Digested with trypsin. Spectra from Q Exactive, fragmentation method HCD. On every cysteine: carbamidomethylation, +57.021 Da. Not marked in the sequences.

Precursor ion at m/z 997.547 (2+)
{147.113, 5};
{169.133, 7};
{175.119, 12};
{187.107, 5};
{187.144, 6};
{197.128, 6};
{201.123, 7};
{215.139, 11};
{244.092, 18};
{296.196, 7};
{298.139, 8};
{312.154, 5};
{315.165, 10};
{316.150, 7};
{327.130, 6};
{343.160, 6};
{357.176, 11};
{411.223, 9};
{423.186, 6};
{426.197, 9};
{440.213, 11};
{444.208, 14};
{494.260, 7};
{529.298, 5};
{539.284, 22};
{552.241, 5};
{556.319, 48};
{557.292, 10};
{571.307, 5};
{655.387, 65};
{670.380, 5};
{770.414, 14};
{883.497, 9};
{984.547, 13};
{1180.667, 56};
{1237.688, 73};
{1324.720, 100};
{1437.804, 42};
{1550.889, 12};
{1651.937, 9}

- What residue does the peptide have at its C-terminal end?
  That is arginine (R).

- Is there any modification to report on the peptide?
  Modifications to report: none.

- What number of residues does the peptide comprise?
  The peptide has 20 residues.

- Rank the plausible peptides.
  #1 GADVTLLSGPVTLDVPQGVR | secure

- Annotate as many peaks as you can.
  169.133 is int PV-CO, 175.119 is y1, 187.144 is int TL-CO, 197.128 is int PV, 201.123 is int VT, 215.139 is int TL, 244.092 is b3, 298.139 is int DVT-H2O, 312.154 is int DVP, 315.165 is a4, 316.150 is int DVT, 343.160 is b4, 426.197 is b5-H2O, 440.213 is int DVPQ, 444.208 is b5, 529.298 is a6, 539.284 is b6-H2O, 556.319 is y5, 557.292 is b6, 655.387 is y6, 670.380 is b7, 770.414 is y7, 883.497 is y8, 984.547 is y9, 1180.667 is y11, 1237.688 is y12, 1324.720 is y13, 1437.804 is y14, 1550.889 is y15, 1651.937 is y16

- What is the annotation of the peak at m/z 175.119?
  Ion y1 is the peak at m/z 175.119: the last residue (R), charge 1+.

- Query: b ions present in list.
  b3, b4, b5, b6 and b7.